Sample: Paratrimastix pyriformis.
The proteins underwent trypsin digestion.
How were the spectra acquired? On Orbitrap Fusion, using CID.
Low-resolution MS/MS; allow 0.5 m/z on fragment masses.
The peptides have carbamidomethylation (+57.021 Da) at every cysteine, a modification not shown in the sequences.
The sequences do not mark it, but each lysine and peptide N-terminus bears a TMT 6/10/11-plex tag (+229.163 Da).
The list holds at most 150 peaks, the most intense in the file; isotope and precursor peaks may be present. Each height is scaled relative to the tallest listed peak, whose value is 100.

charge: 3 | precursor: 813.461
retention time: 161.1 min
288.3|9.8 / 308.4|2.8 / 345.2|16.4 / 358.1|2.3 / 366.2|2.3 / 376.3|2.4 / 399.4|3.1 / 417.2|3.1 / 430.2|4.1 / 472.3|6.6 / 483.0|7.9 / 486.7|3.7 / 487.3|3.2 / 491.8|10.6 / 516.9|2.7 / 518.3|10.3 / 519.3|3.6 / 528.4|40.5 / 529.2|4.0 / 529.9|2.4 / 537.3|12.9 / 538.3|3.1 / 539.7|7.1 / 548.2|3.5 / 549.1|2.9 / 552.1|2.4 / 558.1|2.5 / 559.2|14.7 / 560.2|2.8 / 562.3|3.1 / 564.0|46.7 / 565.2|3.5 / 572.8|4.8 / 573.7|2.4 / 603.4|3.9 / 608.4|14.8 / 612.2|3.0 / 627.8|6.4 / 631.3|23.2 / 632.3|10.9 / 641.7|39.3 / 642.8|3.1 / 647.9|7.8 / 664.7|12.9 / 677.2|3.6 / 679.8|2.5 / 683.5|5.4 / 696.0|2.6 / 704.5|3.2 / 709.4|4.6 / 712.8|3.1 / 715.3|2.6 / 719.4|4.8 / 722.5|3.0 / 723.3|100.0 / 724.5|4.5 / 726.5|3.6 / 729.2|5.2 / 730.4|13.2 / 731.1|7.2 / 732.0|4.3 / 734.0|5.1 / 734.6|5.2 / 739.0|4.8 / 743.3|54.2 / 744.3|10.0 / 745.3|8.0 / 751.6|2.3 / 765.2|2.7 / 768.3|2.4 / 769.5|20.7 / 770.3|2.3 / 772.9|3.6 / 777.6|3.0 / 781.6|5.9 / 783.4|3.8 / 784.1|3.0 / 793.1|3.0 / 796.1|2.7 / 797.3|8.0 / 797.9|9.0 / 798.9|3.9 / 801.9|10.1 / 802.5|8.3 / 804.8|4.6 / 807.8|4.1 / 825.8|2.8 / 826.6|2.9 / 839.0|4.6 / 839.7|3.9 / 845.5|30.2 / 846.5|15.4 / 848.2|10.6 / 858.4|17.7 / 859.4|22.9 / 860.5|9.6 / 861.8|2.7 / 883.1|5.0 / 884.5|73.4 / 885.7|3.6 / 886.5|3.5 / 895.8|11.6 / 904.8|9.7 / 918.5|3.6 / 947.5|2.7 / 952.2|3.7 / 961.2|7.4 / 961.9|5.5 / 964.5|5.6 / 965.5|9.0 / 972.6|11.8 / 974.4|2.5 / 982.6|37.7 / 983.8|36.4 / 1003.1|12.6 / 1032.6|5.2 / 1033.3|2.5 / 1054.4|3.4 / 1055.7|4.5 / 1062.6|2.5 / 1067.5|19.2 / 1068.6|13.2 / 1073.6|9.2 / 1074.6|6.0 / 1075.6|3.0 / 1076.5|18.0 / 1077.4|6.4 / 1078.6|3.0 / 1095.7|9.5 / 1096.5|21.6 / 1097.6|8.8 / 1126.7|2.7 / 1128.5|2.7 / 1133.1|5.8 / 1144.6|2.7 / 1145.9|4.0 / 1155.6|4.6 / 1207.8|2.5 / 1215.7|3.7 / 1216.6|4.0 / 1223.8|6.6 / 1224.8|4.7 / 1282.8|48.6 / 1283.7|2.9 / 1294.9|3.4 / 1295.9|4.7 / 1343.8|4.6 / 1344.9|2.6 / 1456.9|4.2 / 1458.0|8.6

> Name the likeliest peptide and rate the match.
QCLVELTAAQLHTLLTELR, probability 0.99

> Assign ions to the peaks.
m/z 288.3: y2+
m/z 417.2: y3+
m/z 491.8: y8++
m/z 518.3: y4+ or b2+
m/z 537.3: b7++
m/z 608.4: b9++
m/z 631.3: y5+ or b3+
m/z 730.4: b4+
m/z 797.9: b12++
m/z 845.5: y7+
m/z 846.5: y7+ iso1
m/z 848.2: b13++
m/z 859.4: b5+
m/z 860.5: b5+ iso1
m/z 904.8: y16++ or b14++
m/z 965.5: y8-NH3+
m/z 972.6: b6+
m/z 982.6: y8+
m/z 1073.6: b7+
m/z 1074.6: b7+ iso1
m/z 1076.5: b17++
m/z 1095.7: y9+
m/z 1144.6: b8+
m/z 1215.7: b9+

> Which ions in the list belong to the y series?
y2, y3, y7, y8 and y9.

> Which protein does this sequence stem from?
COMM domain-containing protein (PAPYR_2134, A0ABQ8URS3), residues 181 to 199.

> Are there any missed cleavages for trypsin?
No.